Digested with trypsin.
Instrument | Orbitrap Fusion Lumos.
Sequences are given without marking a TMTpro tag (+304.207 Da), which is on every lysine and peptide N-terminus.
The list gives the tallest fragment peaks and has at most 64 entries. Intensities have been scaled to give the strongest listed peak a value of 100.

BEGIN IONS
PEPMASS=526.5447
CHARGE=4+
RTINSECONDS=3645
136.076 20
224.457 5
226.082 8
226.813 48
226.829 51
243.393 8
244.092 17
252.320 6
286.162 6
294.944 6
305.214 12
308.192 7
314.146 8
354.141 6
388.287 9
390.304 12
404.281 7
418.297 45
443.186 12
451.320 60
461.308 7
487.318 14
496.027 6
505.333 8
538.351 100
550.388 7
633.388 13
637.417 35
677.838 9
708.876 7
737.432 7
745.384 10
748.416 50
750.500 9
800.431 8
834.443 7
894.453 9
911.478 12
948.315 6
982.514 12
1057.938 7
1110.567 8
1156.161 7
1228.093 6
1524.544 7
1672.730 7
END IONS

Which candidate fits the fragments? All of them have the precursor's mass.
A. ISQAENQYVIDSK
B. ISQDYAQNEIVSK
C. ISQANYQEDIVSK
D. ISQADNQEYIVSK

Answer: B

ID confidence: 0.99
Ions assigned: 136.08 = Y immonium, 244.09 = internal-QD, 305.21 = intact tag, 314.15 = internal-AQN, 390.30 = a1, 418.30 = b1, 443.19 = internal-AQNE, 451.32 = y1, 487.32 = b2-H2O, 505.33 = b2, 538.35 = y2, 633.39 = b3, 637.42 = y3, 748.42 = b4, 750.50 = y4, 894.45 = b5-NH3, 911.48 = b5, 982.51 = b6, 1110.57 = b7